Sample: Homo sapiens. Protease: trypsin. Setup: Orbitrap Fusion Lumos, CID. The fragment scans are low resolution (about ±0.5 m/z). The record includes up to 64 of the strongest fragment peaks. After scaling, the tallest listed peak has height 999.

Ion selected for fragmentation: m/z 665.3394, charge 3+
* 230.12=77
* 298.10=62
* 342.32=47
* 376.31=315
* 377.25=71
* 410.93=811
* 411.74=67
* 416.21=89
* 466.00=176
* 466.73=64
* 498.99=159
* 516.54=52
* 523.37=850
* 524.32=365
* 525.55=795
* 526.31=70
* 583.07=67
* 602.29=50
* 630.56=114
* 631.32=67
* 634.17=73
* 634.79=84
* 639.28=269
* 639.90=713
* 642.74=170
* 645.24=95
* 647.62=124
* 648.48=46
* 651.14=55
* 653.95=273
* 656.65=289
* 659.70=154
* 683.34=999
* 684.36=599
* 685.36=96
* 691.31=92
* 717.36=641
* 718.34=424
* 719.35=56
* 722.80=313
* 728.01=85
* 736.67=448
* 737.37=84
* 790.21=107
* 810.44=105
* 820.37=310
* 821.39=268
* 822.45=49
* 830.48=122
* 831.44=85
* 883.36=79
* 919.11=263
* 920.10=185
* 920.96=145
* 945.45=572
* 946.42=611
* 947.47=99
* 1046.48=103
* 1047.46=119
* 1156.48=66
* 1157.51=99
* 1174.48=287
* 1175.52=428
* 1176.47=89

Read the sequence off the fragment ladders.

Precursor (3+) at m/z 665.3394: neutral mass 1992.996 Da.

With water plus a proton (19.018) as the starting point, the y ladder from the C-terminus reads:
y1 376.31: +357.29 = K(+229.16)
y2 523.37: +147.06 = F
y3 683.34: +159.97 = C(+57.02)
y4 820.37: +137.03 = H
From the last y ion to the whole peptide (MH+): 1173.63 = an open gap

Reading from the N-terminal end, the b series starts at a proton (1.007):
b1 416.21: +415.20 = W with the terminal +229.16
b2 602.29: +186.08 = W
b3 717.36: +115.07 = D
b4 830.48: +113.12 = L/I
b5 945.45: +114.97 = D
b6 1046.48: +101.03 = T
b7 1174.48: +128.00 = Q

The match is (+229.16)-WWDLDTQHC(+57.02)FK(+229.16) (calculated mass 1992.992 Da). Caveat: nothing in these steps tells L from I.

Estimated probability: 99%
Marked peaks:
376.31	y1
523.37	y2
683.34	y3
342.32	y3++
820.37	y4
410.93	y4++
525.55	y6++
583.07	y7++
639.28	y8++
790.21	y10++
416.21	b1
602.29	b2
717.36	b3
830.48	b4
945.45	b5
1046.48	b6
1174.48	b7
656.65	b8++
736.67	b9++
1156.48	b7-H2O
1157.51	b7-NH3
659.70	parent-H2O+++
377.25	y1 iso1
524.32	y2 iso1